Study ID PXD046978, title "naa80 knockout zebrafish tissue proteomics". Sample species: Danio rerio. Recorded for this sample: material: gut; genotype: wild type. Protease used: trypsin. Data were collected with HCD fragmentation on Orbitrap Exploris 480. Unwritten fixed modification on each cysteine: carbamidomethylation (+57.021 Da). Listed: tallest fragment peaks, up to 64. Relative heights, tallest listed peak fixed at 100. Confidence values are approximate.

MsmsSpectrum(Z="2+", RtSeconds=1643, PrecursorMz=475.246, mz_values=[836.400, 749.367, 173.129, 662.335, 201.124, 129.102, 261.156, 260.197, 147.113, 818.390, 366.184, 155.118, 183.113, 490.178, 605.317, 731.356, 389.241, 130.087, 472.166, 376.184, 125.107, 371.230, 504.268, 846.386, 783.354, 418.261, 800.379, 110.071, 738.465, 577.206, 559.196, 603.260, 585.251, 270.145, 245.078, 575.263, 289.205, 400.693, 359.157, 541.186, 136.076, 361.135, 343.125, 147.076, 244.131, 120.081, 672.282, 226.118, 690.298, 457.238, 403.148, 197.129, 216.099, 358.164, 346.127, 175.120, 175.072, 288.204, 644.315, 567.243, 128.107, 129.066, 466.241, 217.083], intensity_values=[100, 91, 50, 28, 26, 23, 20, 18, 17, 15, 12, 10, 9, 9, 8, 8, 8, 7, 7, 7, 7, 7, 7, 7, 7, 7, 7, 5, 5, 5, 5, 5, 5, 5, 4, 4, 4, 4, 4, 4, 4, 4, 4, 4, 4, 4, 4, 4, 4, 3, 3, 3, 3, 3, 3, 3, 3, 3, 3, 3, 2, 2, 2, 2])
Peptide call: LSSGTDELK 99%
Modifications: none; Chemical formula: C39H68N10O17; Intensity explained: 72%; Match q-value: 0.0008; Order taken from the database: none
Fragment matches:
* 129.102 = y1-H2O
* 130.087 = y1-NH3
* 147.076 = int SS-CO
* 147.113 = y1
* 173.129 = a2
* 175.072 = int SS
* 183.113 = b2-H2O
* 201.124 = b2
* 217.083 = int TD
* 245.078 = int DE
* 260.197 = y2
* 270.145 = b3-H2O
* 346.127 = int TDE
* 358.164 = int DEL
* 361.135 = int SGTD
* 366.184 = y7-H2O²⁺
* 371.230 = y3-H2O
* 389.241 = y3
* 403.148 = int GTDE
* 466.241 = precursor-H2O²⁺
* 504.268 = y4
* 605.317 = y5
* 662.335 = y6
* 672.282 = b7-H2O
* 690.298 = b7
* 731.356 = y7-H2O
* 749.367 = y7
* 818.390 = y8-H2O
* 836.400 = y8